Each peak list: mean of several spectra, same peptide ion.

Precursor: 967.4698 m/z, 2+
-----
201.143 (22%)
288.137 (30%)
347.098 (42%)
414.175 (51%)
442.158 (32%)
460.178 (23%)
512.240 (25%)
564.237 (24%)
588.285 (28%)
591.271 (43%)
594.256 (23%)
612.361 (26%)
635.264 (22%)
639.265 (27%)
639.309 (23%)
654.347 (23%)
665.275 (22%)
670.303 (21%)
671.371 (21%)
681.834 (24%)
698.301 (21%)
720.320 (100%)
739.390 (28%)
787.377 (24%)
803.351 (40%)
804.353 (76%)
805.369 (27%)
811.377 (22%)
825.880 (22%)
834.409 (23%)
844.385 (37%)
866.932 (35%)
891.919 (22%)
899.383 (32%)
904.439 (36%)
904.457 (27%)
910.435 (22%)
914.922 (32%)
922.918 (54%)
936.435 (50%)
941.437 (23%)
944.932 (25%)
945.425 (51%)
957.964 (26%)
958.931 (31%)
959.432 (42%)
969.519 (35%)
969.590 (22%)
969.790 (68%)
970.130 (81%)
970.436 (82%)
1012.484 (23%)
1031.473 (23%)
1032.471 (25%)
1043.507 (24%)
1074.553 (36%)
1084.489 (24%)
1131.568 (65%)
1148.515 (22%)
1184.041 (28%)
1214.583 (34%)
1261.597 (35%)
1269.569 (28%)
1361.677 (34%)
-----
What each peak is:
720.320 → y6
1131.568 → y11
591.271 → y5
347.098 → b3
959.432 → prec-NH3²⁺ 13C
803.351 → b7
1074.553 → y10
1214.583 → b12
1361.677 → y13
899.383 → b9-H2O
442.158 → b4-H2O
958.931 → prec-NH3²⁺
904.457 → y8
1012.484 → b10-H2O
460.178 → b4
Leading candidate: EC(cam)GILTEGGIAIEGPDFR
Match confidence: 90%
Runners-up: none close
Molecular formula: C83H132N22O29S
Calculated monoisotopic mass: 1932.9251 Da
Explained intensity: 28%
Backbone bonds with an ion: 8 of 17
Order not fixed by the main ion series: E1-G3, T6-E7, G9-I10, A11-I12, G14-R18

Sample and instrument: Origin (species): Zea mays. Precursors were fragmented using CID.